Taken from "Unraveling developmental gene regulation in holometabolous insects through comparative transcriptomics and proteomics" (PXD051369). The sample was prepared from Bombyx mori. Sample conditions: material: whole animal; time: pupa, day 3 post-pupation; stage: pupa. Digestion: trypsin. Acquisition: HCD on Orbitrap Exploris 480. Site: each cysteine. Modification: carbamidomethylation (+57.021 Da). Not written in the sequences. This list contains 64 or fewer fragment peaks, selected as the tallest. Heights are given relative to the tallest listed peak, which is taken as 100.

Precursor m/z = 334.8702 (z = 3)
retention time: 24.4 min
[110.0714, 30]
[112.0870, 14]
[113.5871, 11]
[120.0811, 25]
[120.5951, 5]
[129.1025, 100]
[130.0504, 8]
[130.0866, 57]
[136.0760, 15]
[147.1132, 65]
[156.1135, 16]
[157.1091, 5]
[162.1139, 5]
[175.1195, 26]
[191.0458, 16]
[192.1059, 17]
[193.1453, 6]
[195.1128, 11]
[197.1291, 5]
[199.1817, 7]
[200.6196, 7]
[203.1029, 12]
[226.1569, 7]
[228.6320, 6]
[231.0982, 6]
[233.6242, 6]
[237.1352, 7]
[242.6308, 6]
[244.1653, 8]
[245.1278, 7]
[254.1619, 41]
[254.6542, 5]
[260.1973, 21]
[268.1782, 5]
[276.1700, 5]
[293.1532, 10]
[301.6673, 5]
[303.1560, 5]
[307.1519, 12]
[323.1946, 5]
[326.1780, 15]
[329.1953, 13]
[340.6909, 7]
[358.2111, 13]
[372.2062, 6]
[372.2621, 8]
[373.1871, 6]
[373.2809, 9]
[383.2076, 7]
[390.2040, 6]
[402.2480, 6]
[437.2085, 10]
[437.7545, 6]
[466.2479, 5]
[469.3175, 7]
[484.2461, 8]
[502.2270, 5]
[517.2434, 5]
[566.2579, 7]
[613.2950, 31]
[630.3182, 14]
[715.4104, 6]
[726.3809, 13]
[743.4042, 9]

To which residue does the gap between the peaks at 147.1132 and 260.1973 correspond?
The residue mass of leucine or isoleucine (L/I) is 113.0841, which matches the gap of 113.0841.

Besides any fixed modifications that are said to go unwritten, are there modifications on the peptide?
No modifications to list.

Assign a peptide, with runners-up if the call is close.
KRDTELLK
Reliability: 99%

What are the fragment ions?
112.09 Imm-R-NH3; 129.10 y1-H2O; 130.09 y1-NH3; 147.11 y1; 192.11 b3-NH3^2+; 200.62 b3^2+; 242.63 b4-NH3^2+; 260.20 y2; 268.18 b2-NH3; 307.15 b5-NH3^2+; 329.20 parent-NH3^3+; 372.21 b6^2+; 373.28 y3; 383.21 b3-NH3; 437.75 y7^2+; 484.25 b4-NH3; 502.23 internal-RDTE; 613.30 b5-NH3; 630.32 b5; 715.41 a6; 726.38 b6-NH3; 743.40 b6

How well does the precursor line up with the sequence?
Referenced to the computed m/z of 334.8696, the error is +1.8 ppm.